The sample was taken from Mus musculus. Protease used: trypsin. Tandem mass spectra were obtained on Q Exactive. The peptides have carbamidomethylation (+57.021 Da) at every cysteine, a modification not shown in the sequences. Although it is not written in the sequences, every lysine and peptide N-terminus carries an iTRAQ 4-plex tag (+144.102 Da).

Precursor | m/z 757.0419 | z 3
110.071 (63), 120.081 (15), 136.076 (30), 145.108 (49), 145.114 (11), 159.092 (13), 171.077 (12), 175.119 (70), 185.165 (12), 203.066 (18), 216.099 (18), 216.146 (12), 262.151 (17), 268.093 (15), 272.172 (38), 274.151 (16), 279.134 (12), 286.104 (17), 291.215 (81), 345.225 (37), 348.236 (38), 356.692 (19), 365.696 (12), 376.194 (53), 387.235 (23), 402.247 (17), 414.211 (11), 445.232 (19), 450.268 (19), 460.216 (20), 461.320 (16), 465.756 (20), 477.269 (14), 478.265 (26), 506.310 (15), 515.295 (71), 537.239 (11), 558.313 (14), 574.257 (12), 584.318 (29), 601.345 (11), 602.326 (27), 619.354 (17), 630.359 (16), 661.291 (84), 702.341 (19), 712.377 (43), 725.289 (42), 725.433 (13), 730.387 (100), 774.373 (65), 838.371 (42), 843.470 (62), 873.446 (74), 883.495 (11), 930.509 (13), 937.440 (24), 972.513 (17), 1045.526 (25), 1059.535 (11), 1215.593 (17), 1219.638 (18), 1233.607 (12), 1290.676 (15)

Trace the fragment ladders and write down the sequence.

The neutral mass of the precursor (m/z 757.0419, 3+) is 2268.104 Da.

From a start of water plus a proton (19.018), the y ions read from the C-terminal end:
y1 175.119: +156.101 = R
y2 262.151: +87.032 = S
y3 376.194: +114.043 = N
y 725.289: +349.095 = a gap that this step does not resolve
y 838.371: +113.082 = L/I
y 937.440: +99.069 = V
From the end of the y ladder to the whole peptide (MH+): 1331.67 = a gap that this step does not resolve

Beginning at a proton (1.007), read the b ions from the N-terminus:
b1 274.151: +273.144 = E with the terminal +144.10
b2 387.235: +113.084 = L/I
b3 515.295: +128.060 = Q
b4 602.326: +87.031 = S
b5 730.387: +128.061 = Q
b6 843.470: +113.083 = L/I
b7 930.509: +87.039 = S
b8 1045.526: +115.017 = D
b10 1233.607: +188.081 = tentatively G + M, or S + T, order unknown

b 1233.607 plus y 937.440 differs from the neutral mass plus two protons by 99.07 = V

So far the sequence reads ELQSQLSD[188.081]VVL[349.095]NSR, with masses in place of the unread parts. Leu and Ile weigh the same, so both are written L.

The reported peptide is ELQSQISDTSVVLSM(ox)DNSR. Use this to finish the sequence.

188.081 = TS (calculated 188.080)
349.095 = SM(ox)D (calculated 349.094)
Its calculated mass is 2268.103 Da, and the precursor gives 2268.104.

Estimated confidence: 0.99
What each peak is: 175.12 (y(1)), 262.15 (y(2)), 376.19 (y(3)), 725.29 (y(6)), 838.37 (y(7)), 937.44 (y(8)), 274.15 (b(1)), 387.24 (b(2)), 515.30 (b(3)), 602.33 (b(4)), 730.39 (b(5)), 843.47 (b(6)), 930.51 (b(7)), 1045.53 (b(8)), 1233.61 (b(10)), 574.26 (y(5)-CH4SO), 661.29 (y(6)-CH4SO), 774.37 (y(7)-CH4SO), 873.45 (y(8)-CH4SO), 460.22 (y(8)-H2O^2), 972.51 (y(9)-CH4SO), 584.32 (b(4)-H2O), 712.38 (b(5)-H2O), 1215.59 (b(10)-H2O), 145.11 (whole tag)